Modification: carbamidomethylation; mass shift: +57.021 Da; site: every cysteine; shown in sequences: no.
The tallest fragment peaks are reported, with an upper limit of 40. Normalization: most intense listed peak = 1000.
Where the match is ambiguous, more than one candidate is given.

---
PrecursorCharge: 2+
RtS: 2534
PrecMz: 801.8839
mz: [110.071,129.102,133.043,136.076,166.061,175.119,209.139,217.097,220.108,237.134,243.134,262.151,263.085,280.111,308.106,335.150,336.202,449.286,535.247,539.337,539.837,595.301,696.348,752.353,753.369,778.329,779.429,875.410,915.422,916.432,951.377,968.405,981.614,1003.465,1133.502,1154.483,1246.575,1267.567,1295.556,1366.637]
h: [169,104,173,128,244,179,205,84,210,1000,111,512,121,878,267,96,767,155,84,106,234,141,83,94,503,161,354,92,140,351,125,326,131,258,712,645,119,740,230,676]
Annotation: {"175.119": "y1+", "262.151": "y2+", "535.247": "y5+", "778.329": "y7+", "968.405": "y8+", "1154.483": "y9+", "1267.567": "y10+", "1366.637": "y11+", "752.353": "y12++", "237.134": "b2+", "336.202": "b3+", "449.286": "b4+", "951.377": "y8-NH3+", "209.139": "a2+", "110.071": "imm H"}
Putative peptide: VHVLWW[Trp->Kynurenin]NESADSR
Chance of being right: 90%
Not ruled out: none
Modifications: oxidation to kynurenine on W6
Error: -3.4 ppm
Explained intensity: 50%
Bonds covered: 9 of 12
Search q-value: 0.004
Observed mass: 1601.753 Da

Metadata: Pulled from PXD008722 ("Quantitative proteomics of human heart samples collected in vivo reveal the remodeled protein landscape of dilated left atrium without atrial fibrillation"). Organism(s): Homo sapiens. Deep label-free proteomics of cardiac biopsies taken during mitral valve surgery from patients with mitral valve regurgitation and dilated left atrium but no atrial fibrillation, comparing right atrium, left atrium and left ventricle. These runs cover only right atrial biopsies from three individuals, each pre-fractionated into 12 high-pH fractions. Sample conditions: material: right atrium biopsy; clinical group: mitral valve regurgitation; fraction: 4. Proteins were cut into peptides with trypsin. How were the spectra acquired? On Q Exactive, using HCD.